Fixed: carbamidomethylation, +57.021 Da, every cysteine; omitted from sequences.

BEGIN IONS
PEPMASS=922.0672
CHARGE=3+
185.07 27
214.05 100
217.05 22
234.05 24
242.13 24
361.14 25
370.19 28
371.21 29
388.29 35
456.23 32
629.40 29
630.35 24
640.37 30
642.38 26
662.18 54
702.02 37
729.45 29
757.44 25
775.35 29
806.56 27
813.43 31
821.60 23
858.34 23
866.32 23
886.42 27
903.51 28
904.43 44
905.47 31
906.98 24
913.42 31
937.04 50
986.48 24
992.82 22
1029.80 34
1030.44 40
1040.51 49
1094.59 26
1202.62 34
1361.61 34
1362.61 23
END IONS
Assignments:
456.23,y4+
729.45,y7+ +SSV
866.32,y8+ +H
1040.51,y10+ +SS
757.44,y14++
821.60,y15++ +E
886.42,y16++ +E
937.04,y17++ +T
1030.44,y19++ +GE
1094.59,y20++ +E
1202.62,y22++ +SE
214.05,b2+ +VN
361.14,b3+ +F
642.38,y6+ or y12++
Candidate: VNFSEEGETEEDDQDSSHSSVTTVK[Label:13C(6)15N(2)]
Confidence: 99%
Next best: none
Modifications: a heavy SILAC label on K25 | Elemental formula: C105[13C]6H170N28[15N]2O52 | Monoisotopic mass: 2763.1722 Da | Cleavages seen: 12 of 24 | Protein: Torsin-1A-interacting protein 1 (TOR1AIP1, Q5JTV8) | Location: 212-236 | Measured neutral mass: 2763.180 Da | Stretches of unproven order: V1-N2, S4-E5, G7-E8, D12-D15, S19-V21, T22-K25

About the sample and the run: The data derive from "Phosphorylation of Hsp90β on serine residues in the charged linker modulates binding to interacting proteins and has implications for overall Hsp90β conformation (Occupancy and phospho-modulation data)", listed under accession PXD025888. This sample is of Homo sapiens origin. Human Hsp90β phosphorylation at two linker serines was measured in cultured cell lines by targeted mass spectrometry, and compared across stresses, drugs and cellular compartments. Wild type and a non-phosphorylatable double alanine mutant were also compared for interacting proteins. Instrument = Orbitrap Fusion. Fragment tolerance: 0.5 m/z.